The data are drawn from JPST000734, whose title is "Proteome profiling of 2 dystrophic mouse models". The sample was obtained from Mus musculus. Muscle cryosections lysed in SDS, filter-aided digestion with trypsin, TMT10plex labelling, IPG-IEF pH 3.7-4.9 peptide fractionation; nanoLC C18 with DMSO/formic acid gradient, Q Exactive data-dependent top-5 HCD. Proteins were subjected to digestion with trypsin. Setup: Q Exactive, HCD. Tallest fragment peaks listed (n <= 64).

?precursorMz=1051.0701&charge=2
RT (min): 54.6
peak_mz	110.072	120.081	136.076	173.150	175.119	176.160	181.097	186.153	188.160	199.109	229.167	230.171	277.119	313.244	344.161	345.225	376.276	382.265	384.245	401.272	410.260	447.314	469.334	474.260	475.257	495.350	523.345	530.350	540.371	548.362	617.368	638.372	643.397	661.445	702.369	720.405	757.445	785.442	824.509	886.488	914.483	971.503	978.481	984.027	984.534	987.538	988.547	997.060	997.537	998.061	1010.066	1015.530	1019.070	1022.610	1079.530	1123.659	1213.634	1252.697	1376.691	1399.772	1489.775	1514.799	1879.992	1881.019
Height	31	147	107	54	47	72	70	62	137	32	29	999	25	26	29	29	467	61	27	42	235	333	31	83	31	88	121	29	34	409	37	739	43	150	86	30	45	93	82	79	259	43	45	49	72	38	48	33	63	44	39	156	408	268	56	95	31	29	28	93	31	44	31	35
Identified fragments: 120.08 [F immonium], 136.08 [Y immonium], 230.17 [intact tag], 376.28 [y1], 410.26 [b2-64], 447.31 [y2], 474.26 [b2], 475.26 [internal-PTYI], 523.35 [b3-64], 530.35 [y3-18], 548.36 [y3], 638.37 [b4-64], 661.45 [y4], 702.37 [b4], 785.44 [b5-64], 824.51 [y5], 914.48 [b6-64], 978.48 [b6], 1015.53 [b7-64], 1019.07 [precursor-64(2+)], 1022.61 [y7], 1079.53 [b7], 1123.66 [y8], 1213.63 [b9-64], 1252.70 [y9], 1376.69 [b10-64], 1399.77 [y10], 1489.78 [b11-64], 1514.80 [y11]
Best candidate: [+229.1629]-PM[+15.9949]LDFETPTYITAK[+229.1629]
Estimated confidence: good, 90%
Also possible: [+229.1629]-P[+15.9949]MLDFETPTYITAK[+229.1629], speculative, 10%
The peaks do not settle the modification site.
Chemical formula: C91[13C]8H155N17[15N]2O28S
Cleavages seen: 11 of 13
Neutral mass: 2100.126 Da
Order not shown by the fragments: P1-M2, P8-T9